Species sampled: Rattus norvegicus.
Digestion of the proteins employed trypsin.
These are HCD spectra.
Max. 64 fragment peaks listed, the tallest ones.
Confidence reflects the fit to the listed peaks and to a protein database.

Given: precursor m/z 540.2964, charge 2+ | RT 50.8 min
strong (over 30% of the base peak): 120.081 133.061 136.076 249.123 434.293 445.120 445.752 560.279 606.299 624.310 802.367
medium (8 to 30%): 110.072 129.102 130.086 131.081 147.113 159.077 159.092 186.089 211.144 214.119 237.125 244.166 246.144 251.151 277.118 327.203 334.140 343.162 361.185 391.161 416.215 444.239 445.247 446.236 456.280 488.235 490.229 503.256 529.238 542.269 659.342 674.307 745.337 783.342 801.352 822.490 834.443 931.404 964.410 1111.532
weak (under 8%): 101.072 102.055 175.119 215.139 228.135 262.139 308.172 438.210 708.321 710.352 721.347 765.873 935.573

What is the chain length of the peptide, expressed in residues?
10 residues.

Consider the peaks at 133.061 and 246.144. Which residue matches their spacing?
For a gap of 113.083, the match is leucine or isoleucine (L/I), with residue mass 113.084.

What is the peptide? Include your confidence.
NVHSSVPLLN (99%)

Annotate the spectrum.
110.072: imm(H)
133.061: y1
214.119: b2
228.135: y2-H2O
246.144: y2
361.185: b7²⁺
438.210: b4
456.280: y4
606.299: b6-H2O
624.310: b6
834.443: b8

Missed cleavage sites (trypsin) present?
No, none.